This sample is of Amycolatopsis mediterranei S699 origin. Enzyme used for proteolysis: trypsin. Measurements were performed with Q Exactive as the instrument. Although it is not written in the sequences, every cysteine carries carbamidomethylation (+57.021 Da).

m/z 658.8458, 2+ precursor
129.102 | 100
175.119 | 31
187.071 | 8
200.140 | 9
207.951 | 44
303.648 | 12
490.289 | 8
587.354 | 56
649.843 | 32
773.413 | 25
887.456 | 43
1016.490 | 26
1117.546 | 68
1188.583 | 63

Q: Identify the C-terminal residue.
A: Residue: arginine (R).

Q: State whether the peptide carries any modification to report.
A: No modification to report.

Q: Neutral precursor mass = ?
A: Subtract 1.00728 from the m/z and multiply the result by 2: 1315.677 Da.

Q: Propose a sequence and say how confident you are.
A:
* KATENDAPTLTR: near certain, 99%

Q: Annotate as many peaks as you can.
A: {"175.119": "y1", "187.071": "int(DA)", "200.140": "b2", "490.289": "y4", "587.354": "y5", "649.843": "prec-H2O++", "773.413": "y7", "887.456": "y8", "1016.490": "y9", "1117.546": "y10", "1188.583": "y11"}

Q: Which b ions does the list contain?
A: b2.

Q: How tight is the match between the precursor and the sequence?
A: The theoretical value, m/z 658.8439, yields a relative error of +2.9 ppm.